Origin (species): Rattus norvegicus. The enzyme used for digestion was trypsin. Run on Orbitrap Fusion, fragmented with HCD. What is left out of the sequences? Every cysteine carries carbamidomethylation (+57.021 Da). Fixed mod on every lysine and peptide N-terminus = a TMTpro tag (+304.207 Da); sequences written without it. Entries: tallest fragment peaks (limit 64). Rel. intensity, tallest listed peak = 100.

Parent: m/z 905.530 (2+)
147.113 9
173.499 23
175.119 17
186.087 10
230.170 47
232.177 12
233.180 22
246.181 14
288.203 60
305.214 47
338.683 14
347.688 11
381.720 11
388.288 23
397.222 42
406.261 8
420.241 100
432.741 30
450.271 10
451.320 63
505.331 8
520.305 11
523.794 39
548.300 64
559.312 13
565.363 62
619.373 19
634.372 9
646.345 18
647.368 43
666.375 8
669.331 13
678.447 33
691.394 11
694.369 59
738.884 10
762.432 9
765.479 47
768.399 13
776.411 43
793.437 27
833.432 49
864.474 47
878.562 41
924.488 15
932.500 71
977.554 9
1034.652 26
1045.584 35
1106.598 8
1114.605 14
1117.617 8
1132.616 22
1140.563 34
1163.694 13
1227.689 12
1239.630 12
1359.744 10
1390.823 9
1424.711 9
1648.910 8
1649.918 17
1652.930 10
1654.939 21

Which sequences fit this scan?
DQVEGVLSINK [99%]

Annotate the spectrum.
- intact tag, 305.214
- b1, 420.241
- y1, 451.320
- a2, 520.305
- b2, 548.300
- y2, 565.363
- a3, 619.373
- b3, 647.368
- y3, 678.447
- y4, 765.479
- b4, 776.411
- b5, 833.432
- y5, 878.562
- b6, 932.500
- y7, 1034.652
- b7, 1045.584
- b8-H2O, 1114.605
- b8, 1132.616
- y8, 1163.694
- b9-H2O, 1227.689
- b10, 1359.744
- y10, 1390.823

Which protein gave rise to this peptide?
DnaJ homolog subfamily B member 14 (Dnajb14, A6HW09), residues 95 to 105.

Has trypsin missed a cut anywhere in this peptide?
No site was missed.